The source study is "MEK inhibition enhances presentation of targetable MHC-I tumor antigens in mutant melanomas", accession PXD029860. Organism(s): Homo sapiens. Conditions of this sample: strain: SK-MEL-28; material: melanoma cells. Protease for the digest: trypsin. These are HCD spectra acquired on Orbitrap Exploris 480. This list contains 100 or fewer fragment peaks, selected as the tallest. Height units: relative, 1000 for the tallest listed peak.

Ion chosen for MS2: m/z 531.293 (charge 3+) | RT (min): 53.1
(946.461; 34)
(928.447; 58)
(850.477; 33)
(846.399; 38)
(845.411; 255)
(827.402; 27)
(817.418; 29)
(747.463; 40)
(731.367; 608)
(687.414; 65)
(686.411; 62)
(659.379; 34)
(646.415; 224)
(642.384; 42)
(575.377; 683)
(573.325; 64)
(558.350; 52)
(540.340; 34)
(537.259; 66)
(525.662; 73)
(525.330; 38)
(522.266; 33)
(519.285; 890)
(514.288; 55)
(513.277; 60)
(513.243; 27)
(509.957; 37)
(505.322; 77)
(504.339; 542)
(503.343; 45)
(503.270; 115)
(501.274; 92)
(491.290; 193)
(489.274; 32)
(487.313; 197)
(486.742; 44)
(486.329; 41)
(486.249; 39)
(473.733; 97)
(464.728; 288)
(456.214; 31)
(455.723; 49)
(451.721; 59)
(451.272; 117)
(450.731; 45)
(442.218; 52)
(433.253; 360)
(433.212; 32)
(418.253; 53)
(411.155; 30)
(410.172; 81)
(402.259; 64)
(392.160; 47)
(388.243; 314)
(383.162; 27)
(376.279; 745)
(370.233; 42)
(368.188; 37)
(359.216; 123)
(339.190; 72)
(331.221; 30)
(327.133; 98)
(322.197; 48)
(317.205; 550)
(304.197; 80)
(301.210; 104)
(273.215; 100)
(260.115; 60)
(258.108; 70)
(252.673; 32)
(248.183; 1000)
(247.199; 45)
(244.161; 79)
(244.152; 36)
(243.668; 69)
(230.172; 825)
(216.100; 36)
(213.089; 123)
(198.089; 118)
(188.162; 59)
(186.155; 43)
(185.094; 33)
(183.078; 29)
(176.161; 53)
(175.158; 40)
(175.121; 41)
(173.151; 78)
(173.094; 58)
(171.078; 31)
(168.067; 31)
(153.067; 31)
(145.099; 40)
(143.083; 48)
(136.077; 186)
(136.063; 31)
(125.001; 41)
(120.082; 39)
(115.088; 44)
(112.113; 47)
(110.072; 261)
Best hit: (tmt)-ASMPDNTAAQK(tmt), 0.99
Modified residues: a TMT 6/10/11-plex tag on the N-terminus and a TMT 6/10/11-plex tag on K11
Calculated monoisotopic mass: 1590.8441 Da
Share of listed intensity explained: 54%
Bonds covered: 9 of 10
Specificity: one end was not made by the enzyme
Matched peaks: b3 at 519.285 | cleaved tag at 230.172 | y1 at 376.279 | y3 at 575.377 | b5 at 731.367 | y2 at 504.339 | b2 at 388.243 | b6 at 845.411 | y4 at 646.415 | y2-NH3 at 487.313 | a3 at 491.290 | PD internal at 213.089 | NT-H2O internal at 198.089 | b1 at 301.210 | a1 at 273.215 | PDN internal at 327.133 | b3-H2O at 501.274 | y2-NH3(2+) at 244.161 | b7-H2O at 928.447 | TA internal at 173.094 | y3-NH3 at 558.350 | AA internal at 143.083 | AA-CO internal at 115.088 | b2-H2O at 370.233 | y2-H2O at 486.329 | TA-CO internal at 145.099 | y5 at 747.463 | NT internal at 216.100 | b7 at 946.461 | PD-CO internal at 185.094 | y2(2+) at 252.673 | a6 at 817.418 | b6-H2O at 827.402